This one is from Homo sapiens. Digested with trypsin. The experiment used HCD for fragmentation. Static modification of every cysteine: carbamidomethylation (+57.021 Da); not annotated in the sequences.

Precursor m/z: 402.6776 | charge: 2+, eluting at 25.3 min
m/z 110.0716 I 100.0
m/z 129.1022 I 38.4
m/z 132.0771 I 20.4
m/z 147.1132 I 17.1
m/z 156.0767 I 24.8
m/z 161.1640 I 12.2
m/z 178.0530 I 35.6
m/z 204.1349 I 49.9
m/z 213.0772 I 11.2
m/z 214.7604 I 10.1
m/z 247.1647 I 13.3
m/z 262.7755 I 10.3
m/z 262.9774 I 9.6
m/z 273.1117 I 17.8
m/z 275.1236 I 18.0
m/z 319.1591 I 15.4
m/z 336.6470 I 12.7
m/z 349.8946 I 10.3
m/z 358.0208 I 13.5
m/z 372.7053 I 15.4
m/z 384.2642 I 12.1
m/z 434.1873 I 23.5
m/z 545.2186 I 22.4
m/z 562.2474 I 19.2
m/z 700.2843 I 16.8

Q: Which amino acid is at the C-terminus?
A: It is lysine (K).

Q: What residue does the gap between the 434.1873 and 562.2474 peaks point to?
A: gap=128.0601; residue=glutamine (Q); residue mass=128.0586

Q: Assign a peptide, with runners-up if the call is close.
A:
1. NQQDDGK (99%)

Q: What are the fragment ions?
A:
129.10 → y1-H2O
147.11 → y1
204.13 → y2
273.11 → y5-NH3++
319.16 → y3
336.65 → y6-H2O++
434.19 → y4
545.22 → y5-NH3
562.25 → y5

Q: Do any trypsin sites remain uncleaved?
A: No site was missed.